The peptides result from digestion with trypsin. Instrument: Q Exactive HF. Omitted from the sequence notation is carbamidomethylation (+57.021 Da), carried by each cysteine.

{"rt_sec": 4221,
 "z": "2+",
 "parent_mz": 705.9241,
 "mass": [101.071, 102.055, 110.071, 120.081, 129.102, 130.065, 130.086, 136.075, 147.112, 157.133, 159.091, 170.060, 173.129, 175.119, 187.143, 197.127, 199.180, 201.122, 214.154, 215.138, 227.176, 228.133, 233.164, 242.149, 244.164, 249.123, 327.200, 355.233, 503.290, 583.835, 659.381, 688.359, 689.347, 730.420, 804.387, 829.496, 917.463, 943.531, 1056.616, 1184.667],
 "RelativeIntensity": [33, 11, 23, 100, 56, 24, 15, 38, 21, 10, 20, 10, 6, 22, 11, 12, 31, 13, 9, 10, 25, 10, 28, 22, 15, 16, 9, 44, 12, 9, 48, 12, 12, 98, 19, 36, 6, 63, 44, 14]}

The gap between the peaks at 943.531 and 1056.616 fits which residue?
The gap equals 113.085 and corresponds to leucine or isoleucine (L/I), which has a residue mass of 113.084.

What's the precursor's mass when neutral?
First m/z − 1.00728, then × 2: 1409.834 Da.

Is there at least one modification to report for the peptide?
No modifications to list.

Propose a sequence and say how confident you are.
  ILQLNVAGVTGVAR [99%]

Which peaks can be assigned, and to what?
730.420 y8 | 943.531 y10 | 659.381 y7 | 1056.616 y11 | 355.233 b3 | 829.496 y9 | 101.071 immonium Q | 199.180 a2 | 227.176 b2 | 175.119 y1 | 242.149 LQ internal | 1184.667 y12 | 201.122 VT internal | 503.290 y5 | 228.133 LN internal | 327.200 LNV internal | 214.154 LQ-CO internal | 583.835 y12-H2O++ | 173.129 VT-CO internal